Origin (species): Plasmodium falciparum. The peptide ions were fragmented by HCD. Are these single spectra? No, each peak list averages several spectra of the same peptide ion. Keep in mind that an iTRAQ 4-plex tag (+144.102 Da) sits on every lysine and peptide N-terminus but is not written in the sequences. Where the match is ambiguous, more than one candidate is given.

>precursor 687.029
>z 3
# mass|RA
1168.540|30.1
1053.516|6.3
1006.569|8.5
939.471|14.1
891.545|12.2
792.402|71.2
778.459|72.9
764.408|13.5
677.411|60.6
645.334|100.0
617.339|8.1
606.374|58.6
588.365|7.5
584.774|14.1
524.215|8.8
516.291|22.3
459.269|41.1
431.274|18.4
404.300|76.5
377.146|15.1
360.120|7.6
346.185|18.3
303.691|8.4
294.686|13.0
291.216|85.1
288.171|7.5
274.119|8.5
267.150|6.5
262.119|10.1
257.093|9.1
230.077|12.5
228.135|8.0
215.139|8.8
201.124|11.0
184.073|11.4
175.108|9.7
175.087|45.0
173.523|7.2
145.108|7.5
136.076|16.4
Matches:
* SNIGEFFNDLTAW(+15.99)LK (confidence 99%)
Modifications: oxidation on W13 | Elemental formula: C90[13C]6H143N21[15N]2O27 | Monoisotopic mass: 2058.0666 Da | Cleavages seen: 13 of 14 | Order not shown by the fragments: S1-N2
Fragment matches:
y1: 291.216
y2: 404.300
y3: 606.374
y3++: 303.691
y4: 677.411
y5: 778.459
y6: 891.545
y7: 1006.569
b2: 346.185
b3: 459.269
b4: 516.291
b5: 645.334
b6: 792.402
b7: 939.471
b8: 1053.516
b9: 1168.540
y3-H2O: 588.365
a3: 431.274
a5: 617.339
a6: 764.408
internal-LT: 215.139
internal-NI: 228.135
internal-ND: 230.077
internal-FN: 262.119
internal-AW(+15.99): 274.119
internal-FND: 377.146
internal-FFND: 524.215
tag ion: 145.108